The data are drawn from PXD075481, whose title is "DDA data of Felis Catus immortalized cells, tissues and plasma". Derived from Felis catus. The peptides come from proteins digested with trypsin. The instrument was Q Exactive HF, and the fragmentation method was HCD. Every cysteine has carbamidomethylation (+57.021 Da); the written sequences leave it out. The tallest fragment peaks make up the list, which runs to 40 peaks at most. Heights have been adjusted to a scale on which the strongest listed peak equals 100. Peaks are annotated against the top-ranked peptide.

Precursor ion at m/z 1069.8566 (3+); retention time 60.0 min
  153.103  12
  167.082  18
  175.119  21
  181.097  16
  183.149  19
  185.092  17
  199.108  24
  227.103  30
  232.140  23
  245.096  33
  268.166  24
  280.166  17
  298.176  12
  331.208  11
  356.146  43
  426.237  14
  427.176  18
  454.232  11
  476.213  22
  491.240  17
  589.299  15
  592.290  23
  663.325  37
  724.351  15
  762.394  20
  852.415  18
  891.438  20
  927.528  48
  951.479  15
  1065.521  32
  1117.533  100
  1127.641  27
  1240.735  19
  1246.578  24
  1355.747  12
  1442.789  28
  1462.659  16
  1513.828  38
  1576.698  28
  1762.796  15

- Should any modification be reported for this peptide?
  No reportable modification.

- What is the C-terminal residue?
  R, arginine.

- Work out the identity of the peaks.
  y1 +R = 175.12, y2 +G = 232.14, y3 +V = 331.21, y4 +C = 491.24, y5 +T = 592.29, y6 +A = 663.33, y7 +V = 762.39, y8 +E = 891.44, y10 +PE = 1117.53, y11 +E = 1246.58, y13 +SE = 1462.66, y14 +N = 1576.70, y16 +SV = 1762.80, b7 = 724.35, b8 +Q = 852.42, b9 +V = 951.48, b10 +N = 1065.52, int. PS-H2O = 167.08, int. PS = 185.09, int. PLG = 268.17, int. PSI-H2O = 280.17, int. PSI = 298.18, int. PEE = 356.15, int. PSIQ = 426.24

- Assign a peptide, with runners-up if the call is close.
  APEEPSIQVNPLGISVNSEEPEEVATCVGR [almost certain]
Probably mixed in: EPTPSIASDISLPIATQELR/2 at m/z 1069.55, with b2 = 227.10, y8 = 927.53, y10 = 1127.64, y11 = 1240.74, y13 = 1442.79, y14 = 1513.83